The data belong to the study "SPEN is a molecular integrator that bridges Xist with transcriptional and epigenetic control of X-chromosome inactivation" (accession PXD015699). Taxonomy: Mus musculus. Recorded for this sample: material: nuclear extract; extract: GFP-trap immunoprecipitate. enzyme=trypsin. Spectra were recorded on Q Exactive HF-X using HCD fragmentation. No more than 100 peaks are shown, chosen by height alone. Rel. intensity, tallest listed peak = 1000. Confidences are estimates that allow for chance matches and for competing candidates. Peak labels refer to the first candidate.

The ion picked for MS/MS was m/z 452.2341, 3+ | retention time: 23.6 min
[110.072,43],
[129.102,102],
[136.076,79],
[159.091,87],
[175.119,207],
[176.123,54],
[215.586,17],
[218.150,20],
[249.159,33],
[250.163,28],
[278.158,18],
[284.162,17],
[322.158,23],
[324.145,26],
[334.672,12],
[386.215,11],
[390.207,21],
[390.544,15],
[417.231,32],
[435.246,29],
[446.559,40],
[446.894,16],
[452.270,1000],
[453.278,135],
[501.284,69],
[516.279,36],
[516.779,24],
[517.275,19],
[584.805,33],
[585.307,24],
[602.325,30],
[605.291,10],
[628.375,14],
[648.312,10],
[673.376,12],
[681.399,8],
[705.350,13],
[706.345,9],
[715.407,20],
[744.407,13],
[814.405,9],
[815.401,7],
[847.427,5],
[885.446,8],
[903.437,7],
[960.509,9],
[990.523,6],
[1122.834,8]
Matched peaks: H immonium (110.072), y1-H2O (129.102), W immonium (159.091), y2 (218.150), b2 (324.145), y10^3 (390.207), y10^3 iso1 (390.544), precursor-NH3^3 (446.559), precursor-NH3^3 iso1 (446.894), y9^2 (516.279), y9^2 iso1 (516.779), y10^2 (584.805), y10^2 iso1 (585.307), y7 (847.427), y8 (960.509)
First choice: WHALSREEQAK
Estimated confidence: 0.99
Formula: C59H91N19O18
Monoisotopic mass: 1353.6789 Da
Bonds covered: 5 of 10
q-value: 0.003
Measured neutral mass: 1353.680 Da